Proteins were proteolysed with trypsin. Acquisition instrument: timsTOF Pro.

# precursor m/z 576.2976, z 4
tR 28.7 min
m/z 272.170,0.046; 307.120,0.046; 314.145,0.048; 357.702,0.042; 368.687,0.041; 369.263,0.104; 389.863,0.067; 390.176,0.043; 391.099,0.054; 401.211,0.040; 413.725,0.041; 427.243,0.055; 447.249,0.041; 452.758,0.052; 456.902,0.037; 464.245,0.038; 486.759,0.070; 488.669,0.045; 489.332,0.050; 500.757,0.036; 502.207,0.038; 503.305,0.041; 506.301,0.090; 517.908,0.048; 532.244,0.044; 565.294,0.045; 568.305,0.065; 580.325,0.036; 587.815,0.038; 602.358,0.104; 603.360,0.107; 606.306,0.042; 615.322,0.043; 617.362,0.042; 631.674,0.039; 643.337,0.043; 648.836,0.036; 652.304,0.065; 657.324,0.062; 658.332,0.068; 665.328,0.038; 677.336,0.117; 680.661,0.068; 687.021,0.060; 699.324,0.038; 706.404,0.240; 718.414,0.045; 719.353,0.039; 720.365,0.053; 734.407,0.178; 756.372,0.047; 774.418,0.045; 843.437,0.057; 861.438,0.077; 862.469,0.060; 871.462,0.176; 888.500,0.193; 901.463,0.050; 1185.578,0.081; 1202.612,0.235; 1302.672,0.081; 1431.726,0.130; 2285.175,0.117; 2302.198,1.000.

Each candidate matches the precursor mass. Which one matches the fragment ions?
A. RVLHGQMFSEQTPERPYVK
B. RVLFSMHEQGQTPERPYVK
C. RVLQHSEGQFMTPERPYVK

B, namely RVLFSMHEQGQTPERPYVK. The b and y ions that match come to 7 for A, 14 for B and 6 for C.

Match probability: 99%
Peaks accounted for:
314.145 → QGQ internal
369.263 → b3
486.759 → y8-NH3^2
500.757 → b8^2
506.301 → y4
587.815 → y10^2
603.360 → b5
643.337 → y11-NH3^2
657.324 → b11^2
699.324 → b12-NH3^2
706.404 → a6
719.353 → b18^3
734.407 → b6
756.372 → b13^2
774.418 → y6-NH3
871.462 → b7
888.500 → y7
1185.578 → b10
1302.672 → y11
1431.726 → y12